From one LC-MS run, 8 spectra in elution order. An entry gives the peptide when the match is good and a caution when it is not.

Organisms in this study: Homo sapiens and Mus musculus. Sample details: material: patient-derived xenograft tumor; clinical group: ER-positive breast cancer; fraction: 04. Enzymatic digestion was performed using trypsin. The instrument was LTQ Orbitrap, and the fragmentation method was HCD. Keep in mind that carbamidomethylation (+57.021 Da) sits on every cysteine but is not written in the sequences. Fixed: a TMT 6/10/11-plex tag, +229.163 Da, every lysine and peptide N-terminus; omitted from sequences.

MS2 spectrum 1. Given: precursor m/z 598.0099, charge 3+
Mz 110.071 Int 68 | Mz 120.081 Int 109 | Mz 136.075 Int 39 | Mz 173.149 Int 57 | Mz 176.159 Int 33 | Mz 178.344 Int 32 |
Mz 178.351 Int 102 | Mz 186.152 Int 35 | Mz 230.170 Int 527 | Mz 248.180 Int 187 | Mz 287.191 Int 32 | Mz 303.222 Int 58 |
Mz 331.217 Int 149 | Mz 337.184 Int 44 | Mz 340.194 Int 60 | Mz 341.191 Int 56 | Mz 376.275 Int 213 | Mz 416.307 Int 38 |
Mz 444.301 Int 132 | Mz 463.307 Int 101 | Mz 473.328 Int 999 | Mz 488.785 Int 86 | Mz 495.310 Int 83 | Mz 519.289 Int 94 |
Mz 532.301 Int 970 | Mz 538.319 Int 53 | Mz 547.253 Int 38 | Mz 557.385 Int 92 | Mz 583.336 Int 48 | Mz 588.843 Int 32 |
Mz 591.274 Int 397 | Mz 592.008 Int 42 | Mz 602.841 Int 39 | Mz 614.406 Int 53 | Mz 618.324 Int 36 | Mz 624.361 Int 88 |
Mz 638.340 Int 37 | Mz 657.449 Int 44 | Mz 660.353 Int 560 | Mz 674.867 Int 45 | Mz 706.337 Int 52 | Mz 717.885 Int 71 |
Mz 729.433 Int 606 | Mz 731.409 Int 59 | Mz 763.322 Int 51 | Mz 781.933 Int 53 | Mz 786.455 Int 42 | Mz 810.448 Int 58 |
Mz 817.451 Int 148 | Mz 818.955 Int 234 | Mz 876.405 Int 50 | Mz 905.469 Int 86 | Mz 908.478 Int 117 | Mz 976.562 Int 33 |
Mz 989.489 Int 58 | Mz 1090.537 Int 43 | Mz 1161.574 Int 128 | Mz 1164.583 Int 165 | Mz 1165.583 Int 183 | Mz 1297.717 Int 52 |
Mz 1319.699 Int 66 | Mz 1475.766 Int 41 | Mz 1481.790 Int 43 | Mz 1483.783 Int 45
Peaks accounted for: -
Best match: not identified

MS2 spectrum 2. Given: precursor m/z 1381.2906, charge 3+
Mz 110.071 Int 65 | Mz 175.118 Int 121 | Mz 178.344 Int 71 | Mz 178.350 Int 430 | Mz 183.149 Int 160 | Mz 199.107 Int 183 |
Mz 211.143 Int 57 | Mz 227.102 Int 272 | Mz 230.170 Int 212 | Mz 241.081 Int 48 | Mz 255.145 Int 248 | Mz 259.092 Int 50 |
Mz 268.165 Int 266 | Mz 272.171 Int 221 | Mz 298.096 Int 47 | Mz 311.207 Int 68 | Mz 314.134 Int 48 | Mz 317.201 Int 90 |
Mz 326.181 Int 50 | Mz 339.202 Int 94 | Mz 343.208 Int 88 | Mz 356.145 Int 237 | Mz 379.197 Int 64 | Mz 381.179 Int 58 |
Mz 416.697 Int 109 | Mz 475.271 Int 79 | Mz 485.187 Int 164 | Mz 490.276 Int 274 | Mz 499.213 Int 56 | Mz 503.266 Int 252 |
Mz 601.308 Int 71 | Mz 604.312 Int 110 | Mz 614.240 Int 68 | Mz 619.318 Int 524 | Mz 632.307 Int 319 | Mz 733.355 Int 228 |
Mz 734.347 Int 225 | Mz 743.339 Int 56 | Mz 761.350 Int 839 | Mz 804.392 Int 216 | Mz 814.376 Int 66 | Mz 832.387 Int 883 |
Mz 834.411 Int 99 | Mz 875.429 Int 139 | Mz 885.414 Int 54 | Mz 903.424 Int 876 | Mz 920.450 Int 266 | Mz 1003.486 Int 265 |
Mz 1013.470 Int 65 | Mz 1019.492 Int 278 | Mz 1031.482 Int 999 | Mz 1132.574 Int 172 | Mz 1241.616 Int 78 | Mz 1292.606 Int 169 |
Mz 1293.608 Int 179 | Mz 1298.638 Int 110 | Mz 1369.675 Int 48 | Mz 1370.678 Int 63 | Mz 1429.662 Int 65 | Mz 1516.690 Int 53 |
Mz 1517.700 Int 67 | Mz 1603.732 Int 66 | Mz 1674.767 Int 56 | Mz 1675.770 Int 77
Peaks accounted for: 175.118 -> y1; 272.171 -> y2; 343.208 -> y3; 490.276 -> y4; 619.318 -> y5; 734.347 -> y6; 1019.492 -> y8; 1132.574 -> y9; 1292.606 -> y10; 1429.662 -> y11; 1516.690 -> y12; 1603.732 -> y13; 1674.767 -> y14; 317.201 -> b1; 503.266 -> b3; 632.307 -> b4; 761.350 -> b5; 832.387 -> b6; 903.424 -> b7; 1031.482 -> b8; 1241.616 -> b10; 1298.638 -> b11; 1369.675 -> b12; 255.145 -> y2-17; 326.181 -> y3-17; 601.308 -> y5-18; 743.339 -> b5-18; 814.376 -> b6-18; 885.414 -> b7-18; 1013.470 -> b8-18; 475.271 -> a3; 604.312 -> a4; 733.355 -> a5; 804.392 -> a6; 875.429 -> a7; 1003.486 -> a8; 183.149 -> internal PL-28; 199.107 -> internal PT; 211.143 -> internal PL; 227.102 -> internal PE; 241.081 -> internal EE-18; 259.092 -> internal EE; 268.165 -> internal PLG; 298.096 -> internal HC; 314.134 -> internal PTD; 339.202 -> internal QPL; 356.145 -> internal PEE; 485.187 -> internal PEEE; 499.213 -> internal PTDGQ; 614.240 -> internal PTDGQD; 110.071 -> imm H; 230.170 -> cleaved tag; 1293.608 -> y10 iso1; 1370.678 -> b12 iso1; 1517.700 -> y12 iso1; 1675.770 -> y14 iso1
Best match: SGEEEAAQPLGAPEEEPTDGQDASSHCLWVDEFAPR picked at isotope +1 (secure, 98%)
Bond coverage: 23 of 35 | Source protein: Chromosome transmission fidelity protein 18 homolog (CHTF18, Q8WVB6)

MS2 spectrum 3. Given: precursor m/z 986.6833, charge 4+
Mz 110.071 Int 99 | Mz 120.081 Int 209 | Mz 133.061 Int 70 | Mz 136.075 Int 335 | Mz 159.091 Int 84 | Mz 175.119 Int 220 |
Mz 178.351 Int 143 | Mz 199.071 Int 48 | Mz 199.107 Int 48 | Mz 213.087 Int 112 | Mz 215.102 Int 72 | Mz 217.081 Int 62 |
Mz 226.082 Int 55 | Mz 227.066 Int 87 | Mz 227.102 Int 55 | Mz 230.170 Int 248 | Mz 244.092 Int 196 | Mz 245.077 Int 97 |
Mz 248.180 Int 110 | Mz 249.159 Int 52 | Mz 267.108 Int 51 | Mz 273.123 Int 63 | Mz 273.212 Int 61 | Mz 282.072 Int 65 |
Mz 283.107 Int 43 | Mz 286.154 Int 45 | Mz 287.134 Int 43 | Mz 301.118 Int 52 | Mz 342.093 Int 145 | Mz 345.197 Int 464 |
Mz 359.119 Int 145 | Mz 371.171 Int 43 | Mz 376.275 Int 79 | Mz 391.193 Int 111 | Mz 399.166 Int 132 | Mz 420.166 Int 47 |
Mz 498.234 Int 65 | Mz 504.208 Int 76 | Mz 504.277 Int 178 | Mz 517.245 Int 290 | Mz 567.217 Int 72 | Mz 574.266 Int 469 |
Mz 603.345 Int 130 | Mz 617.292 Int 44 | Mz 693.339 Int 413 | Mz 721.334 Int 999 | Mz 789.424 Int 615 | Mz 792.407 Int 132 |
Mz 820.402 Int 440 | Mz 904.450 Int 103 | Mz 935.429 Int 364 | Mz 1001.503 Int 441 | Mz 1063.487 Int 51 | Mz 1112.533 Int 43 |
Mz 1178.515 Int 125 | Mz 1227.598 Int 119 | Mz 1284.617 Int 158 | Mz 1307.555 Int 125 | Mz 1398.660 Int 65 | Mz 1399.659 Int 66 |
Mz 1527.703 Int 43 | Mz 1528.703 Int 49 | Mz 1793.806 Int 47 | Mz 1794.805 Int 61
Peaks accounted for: 175.119 -> y1; 391.193 -> y3; 504.277 -> y4; 603.345 -> y5; 789.424 -> y6; 904.450 -> y7; 1001.503 -> y8; 1227.598 -> y10; 1284.617 -> y11; 1398.660 -> y12; 1527.703 -> y13; 1793.806 -> y15; 345.197 -> b1; 517.245 -> b3; 574.266 -> b4; 721.334 -> b5; 820.402 -> b6; 935.429 -> b7; 1063.487 -> b8; 1178.515 -> b9; 1307.555 -> b10; 287.134 -> y2-17; 1112.533 -> y9-18; 693.339 -> a5; 792.407 -> a6; 199.071 -> internal SE-18; 199.107 -> internal PE-28; 213.087 -> internal PD; 215.102 -> internal VD; 217.081 -> internal SE; 227.066 -> internal DE-18; 227.102 -> internal PE; 244.092 -> internal DQ; 245.077 -> internal DE; 267.108 -> internal HE; 286.154 -> internal WV; 359.119 -> internal DQD; 399.166 -> internal PDW; 498.234 -> internal PDWV; 110.071 -> imm H; 120.081 -> imm F; 136.075 -> imm Y; 159.091 -> imm W; 230.170 -> cleaved tag; 1399.659 -> y12 iso1; 1528.703 -> y13 iso1; 1794.805 -> y15 iso1
Best match: N(+0.98)GDGFVDQDEYIADM(+15.99)FSHEENGPEPDWVLSER (probable, 95%)
Bond coverage: 21 of 31 | Source protein: Reticulocalbin-1 (RCN1, Q15293)

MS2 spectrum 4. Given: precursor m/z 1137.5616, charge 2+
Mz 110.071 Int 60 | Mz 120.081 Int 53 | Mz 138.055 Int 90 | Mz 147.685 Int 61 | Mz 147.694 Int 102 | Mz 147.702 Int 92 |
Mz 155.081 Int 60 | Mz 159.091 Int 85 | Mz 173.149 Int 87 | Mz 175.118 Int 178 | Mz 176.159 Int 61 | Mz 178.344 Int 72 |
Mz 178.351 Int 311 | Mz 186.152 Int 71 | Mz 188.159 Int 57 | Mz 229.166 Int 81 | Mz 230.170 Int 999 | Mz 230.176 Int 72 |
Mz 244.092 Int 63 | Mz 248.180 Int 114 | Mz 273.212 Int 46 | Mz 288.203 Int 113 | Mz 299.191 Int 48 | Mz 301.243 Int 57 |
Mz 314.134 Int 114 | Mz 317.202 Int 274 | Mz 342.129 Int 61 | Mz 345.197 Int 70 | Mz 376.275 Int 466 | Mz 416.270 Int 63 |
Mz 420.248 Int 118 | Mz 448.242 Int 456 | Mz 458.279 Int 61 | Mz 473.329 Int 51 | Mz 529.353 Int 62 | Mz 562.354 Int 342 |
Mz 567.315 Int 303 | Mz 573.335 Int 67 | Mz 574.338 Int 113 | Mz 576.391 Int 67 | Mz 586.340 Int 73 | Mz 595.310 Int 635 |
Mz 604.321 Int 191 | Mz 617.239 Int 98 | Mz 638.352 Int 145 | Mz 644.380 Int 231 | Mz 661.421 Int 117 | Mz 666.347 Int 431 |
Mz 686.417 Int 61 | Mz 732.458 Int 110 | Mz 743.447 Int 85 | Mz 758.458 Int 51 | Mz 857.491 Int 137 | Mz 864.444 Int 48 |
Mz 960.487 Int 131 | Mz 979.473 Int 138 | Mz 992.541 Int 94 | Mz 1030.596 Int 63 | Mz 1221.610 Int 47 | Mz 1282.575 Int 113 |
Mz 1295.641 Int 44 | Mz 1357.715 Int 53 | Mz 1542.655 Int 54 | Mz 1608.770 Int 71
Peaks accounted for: 376.275 -> y1; 562.354 -> y2; 661.421 -> y3; 732.458 -> y4; 992.541 -> y6; 1295.641 -> y9; 1608.770 -> y12; 317.202 -> b1; 448.242 -> b2; 595.310 -> b3; 666.347 -> b4; 864.444 -> b6; 979.473 -> b7; 1282.575 -> b10; 1542.655 -> b12; 420.248 -> a2; 567.315 -> a3; 638.352 -> a4; 314.134 -> internal PTD; 617.239 -> internal PTDTSD; 120.081 -> imm F; 159.091 -> imm W; 230.170 -> cleaved tag
Best match: SMFAPTDTSDMEAVWK (secure, 99%)
Bond coverage: 11 of 15 | Source protein: Vesicle-associated membrane protein-associated protein B/C (VAPB, O95292)

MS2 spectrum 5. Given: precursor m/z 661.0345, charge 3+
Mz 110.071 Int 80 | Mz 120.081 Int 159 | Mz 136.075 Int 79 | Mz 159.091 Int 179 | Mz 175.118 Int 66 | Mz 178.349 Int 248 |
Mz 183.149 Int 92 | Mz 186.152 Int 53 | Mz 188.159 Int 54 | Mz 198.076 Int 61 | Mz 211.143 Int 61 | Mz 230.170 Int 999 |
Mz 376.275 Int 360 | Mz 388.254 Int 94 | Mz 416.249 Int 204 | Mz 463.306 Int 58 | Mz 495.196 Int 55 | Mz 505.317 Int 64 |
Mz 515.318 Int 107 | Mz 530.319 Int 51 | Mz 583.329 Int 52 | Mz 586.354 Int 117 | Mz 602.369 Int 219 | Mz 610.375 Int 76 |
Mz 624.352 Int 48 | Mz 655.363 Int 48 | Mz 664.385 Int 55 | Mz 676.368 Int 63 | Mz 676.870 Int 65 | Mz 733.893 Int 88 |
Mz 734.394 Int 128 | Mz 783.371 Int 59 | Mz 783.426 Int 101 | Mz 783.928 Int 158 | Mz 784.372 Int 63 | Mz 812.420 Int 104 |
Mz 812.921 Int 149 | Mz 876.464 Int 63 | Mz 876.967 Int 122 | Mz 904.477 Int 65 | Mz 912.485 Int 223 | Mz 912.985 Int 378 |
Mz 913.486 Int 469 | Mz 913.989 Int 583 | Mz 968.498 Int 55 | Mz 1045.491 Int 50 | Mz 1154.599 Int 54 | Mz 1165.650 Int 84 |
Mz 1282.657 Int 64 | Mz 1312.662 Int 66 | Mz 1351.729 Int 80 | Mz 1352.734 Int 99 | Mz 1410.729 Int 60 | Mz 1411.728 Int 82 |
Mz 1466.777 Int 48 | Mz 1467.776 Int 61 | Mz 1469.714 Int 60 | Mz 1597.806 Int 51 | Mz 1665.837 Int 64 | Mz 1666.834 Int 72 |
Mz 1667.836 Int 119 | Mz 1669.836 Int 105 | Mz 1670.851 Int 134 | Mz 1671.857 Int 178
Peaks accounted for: 376.275 -> y1; 624.352 -> y3; 968.498 -> y6; 1154.599 -> y8; 1282.657 -> y9; 1466.777 -> y11; 733.893 -> y11^2+; 783.426 -> y12^2+; 416.249 -> b1; 515.318 -> b2; 586.354 -> b3; 388.254 -> a1; 655.363 -> precursor-17^3+; 159.091 -> imm W; 230.170 -> cleaved tag; 734.394 -> y11^2+ iso1; 783.928 -> y12^2+ iso1; 1467.776 -> y11 iso1
Best match: WVAIQSVSAWPEK, carrying a sodium ion in place of a proton (+21.982 Da) at an undetermined site (probable, 90%)

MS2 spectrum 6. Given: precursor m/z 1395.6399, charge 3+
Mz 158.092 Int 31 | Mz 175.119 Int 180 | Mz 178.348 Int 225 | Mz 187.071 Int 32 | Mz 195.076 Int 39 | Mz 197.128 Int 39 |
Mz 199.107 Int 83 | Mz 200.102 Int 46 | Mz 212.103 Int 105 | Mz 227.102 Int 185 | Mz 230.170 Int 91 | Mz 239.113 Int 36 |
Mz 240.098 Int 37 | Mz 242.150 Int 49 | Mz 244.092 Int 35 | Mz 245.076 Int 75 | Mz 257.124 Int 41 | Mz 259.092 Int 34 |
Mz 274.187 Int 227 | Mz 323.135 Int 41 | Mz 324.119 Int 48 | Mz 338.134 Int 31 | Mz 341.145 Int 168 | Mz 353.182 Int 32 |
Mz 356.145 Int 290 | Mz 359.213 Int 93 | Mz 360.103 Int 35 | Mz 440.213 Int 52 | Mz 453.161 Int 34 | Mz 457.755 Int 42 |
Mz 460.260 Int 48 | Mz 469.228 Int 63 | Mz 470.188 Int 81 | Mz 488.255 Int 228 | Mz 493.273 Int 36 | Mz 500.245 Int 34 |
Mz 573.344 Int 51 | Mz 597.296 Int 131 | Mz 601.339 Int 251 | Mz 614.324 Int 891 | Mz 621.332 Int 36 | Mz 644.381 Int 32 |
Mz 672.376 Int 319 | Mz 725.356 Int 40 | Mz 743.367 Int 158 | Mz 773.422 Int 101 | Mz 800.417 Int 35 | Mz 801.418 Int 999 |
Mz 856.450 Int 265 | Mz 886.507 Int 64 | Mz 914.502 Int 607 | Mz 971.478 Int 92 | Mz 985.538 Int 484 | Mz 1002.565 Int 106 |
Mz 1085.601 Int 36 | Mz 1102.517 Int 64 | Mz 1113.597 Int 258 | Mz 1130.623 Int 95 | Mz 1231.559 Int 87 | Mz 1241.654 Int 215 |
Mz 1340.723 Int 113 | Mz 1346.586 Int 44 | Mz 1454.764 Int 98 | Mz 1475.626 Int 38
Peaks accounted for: 175.119 -> y1; 274.187 -> y2; 614.324 -> y5; 743.367 -> y6; 856.450 -> y7; 971.478 -> y8; 1102.517 -> y9; 1231.559 -> y10; 1346.586 -> y11; 1475.626 -> y12; 359.213 -> b1; 488.255 -> b2; 601.339 -> b3; 672.376 -> b4; 801.418 -> b5; 914.502 -> b6; 985.538 -> b7; 1113.597 -> b8; 1241.654 -> b9; 1340.723 -> b10; 1454.764 -> b11; 158.092 -> y1-17; 500.245 -> y4-17; 597.296 -> y5-17; 725.356 -> y6-18; 460.260 -> a2; 573.344 -> a3; 644.381 -> a4; 773.422 -> a5; 886.507 -> a6; 1085.601 -> a8; 187.071 -> internal GE; 199.107 -> internal PE-28; 200.102 -> internal AQ; 212.103 -> internal NP; 227.102 -> internal PE; 242.150 -> internal IQ; 244.092 -> internal NE; 245.076 -> internal ED; 257.124 -> internal QQ; 259.092 -> internal EE; 323.135 -> internal NPE-18; 338.134 -> internal PEE-18; 341.145 -> internal NPE; 356.145 -> internal PEE; 360.103 -> internal DED; 440.213 -> internal VNPE; 469.228 -> internal PEEI; 470.188 -> internal NPEE; 230.170 -> cleaved tag
Best match: EELAELAQQVNPEEIQLGEDEDEDEMDLEPNEVR picked at isotope +1 (probable, 90%); or EELAELAQQVNPEEIQ(+0.98)LGEDEDEDEMDLEPNEVR (outside chance, 5%)
Bond coverage: 21 of 33 | Source protein: Pre-mRNA-splicing factor SYF1 (XAB2, Q9HCS7)

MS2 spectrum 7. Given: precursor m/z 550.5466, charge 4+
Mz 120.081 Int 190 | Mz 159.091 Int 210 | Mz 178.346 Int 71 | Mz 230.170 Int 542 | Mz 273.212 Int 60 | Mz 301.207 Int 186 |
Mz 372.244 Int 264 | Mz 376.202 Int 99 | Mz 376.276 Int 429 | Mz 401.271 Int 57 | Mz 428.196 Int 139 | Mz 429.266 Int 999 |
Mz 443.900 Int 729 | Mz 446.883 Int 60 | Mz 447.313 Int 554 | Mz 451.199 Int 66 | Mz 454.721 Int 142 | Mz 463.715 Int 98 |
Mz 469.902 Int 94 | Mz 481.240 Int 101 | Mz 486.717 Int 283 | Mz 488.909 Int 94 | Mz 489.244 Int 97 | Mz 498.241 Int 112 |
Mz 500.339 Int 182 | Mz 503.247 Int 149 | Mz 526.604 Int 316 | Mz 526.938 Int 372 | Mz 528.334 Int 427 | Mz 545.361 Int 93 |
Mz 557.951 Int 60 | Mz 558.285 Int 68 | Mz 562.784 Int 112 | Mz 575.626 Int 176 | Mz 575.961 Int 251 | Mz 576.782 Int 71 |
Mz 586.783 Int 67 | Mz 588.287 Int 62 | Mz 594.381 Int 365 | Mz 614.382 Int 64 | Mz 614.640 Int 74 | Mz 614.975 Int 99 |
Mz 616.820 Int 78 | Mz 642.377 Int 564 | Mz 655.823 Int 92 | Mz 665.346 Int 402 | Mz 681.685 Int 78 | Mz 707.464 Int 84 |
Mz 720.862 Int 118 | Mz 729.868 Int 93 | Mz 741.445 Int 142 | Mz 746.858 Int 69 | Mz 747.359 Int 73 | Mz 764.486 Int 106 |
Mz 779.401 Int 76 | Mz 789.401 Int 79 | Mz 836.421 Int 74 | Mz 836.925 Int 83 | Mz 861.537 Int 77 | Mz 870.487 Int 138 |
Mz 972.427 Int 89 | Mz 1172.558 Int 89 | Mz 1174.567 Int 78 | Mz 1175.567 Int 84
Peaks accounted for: -
Best match: none found

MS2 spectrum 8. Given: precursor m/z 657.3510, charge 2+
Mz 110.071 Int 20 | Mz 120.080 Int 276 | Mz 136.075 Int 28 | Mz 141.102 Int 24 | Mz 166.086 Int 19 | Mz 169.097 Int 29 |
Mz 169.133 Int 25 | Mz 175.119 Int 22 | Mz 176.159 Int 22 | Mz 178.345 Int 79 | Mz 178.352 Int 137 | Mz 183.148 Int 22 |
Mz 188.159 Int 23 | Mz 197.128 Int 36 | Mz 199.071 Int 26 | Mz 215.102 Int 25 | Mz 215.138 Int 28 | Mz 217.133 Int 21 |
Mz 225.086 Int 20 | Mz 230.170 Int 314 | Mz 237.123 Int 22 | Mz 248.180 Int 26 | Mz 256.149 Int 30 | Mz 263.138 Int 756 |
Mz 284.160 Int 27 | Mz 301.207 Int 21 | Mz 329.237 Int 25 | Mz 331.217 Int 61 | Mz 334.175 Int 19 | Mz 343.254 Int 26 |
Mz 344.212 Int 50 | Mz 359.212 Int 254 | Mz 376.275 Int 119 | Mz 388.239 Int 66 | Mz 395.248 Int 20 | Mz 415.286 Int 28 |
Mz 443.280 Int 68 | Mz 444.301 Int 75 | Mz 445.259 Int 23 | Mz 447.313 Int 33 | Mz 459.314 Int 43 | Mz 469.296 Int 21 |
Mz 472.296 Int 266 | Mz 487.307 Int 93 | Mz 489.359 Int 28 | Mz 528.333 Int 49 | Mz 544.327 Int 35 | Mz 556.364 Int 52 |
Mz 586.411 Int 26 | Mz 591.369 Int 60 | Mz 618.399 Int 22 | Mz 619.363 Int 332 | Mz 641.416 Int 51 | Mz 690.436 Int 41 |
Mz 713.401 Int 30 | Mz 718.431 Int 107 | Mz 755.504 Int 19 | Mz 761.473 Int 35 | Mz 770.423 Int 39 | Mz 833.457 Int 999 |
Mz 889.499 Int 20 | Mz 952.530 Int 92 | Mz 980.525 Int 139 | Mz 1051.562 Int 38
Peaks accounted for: 166.086 -> y1; 263.138 -> y2; 334.175 -> y3; 359.212 -> b1; 472.296 -> b2; 619.363 -> b3; 718.431 -> b4; 833.457 -> b5; 980.525 -> b6; 1051.562 -> b7; 331.217 -> a1; 444.301 -> a2; 591.369 -> a3; 690.436 -> a4; 952.530 -> a6; 141.102 -> internal AP-28; 169.097 -> internal AP; 215.102 -> internal VD; 120.080 -> imm F; 230.170 -> cleaved tag
Best match: EIFVDFAPF (secure, 99%)
Bond coverage: 8 of 8